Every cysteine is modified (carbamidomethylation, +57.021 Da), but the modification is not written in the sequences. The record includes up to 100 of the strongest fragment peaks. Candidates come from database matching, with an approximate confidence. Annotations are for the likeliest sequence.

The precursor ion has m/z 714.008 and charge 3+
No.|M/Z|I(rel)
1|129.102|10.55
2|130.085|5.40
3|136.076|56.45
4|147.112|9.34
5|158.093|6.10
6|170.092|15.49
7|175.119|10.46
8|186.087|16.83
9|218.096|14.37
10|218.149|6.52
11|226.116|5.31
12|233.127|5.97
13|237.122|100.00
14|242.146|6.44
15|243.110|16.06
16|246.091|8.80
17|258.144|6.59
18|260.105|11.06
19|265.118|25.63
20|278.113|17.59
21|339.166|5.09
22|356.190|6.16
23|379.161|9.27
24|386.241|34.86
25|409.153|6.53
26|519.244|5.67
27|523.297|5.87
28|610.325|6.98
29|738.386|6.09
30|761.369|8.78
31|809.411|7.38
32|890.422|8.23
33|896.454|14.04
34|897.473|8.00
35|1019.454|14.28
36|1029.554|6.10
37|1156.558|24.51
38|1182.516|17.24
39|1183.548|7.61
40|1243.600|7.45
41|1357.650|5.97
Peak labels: 147.112 is y1, 218.149 is y2, 386.241 is y4, 523.297 is y5, 610.325 is y6, 738.386 is y7, 809.411 is y8, 896.454 is y9, 1156.558 is y11, 1243.600 is y12, 1357.650 is y13, 265.118 is b2, 379.161 is b3, 129.102 is y1-H2O, 130.085 is y1-NH3, 237.122 is a2, 158.093 is int(NA-CO), 186.087 is int(NA), 242.146 is int(AGL), 243.110 is int(NAG), 278.113 is int(YN), 356.190 is int(NAGL), 136.076 is imm(Y)
Shortlist:
1. TYNAGLYNSPYSAQSHPAAK - 99%
Explained intensity: 71% | Bonds covered: 13 of 19 | From protein: Sorbin and SH3 domain-containing protein 2 (Sorbs2, O35413) | Protein positions: 223-242 | Organism: Rattus norvegicus | Peptide ends: one end was not made by the enzyme

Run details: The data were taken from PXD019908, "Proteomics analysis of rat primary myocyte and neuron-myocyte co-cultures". The biological material was derived from Rattus norvegicus. Sample details: material: neonatal cardiomyocyte and sympathetic neuron co-culture cells; treatment: co-culture with sympathetic stellate neurons. Proteolysis: trypsin. Spectra were acquired on Q Exactive.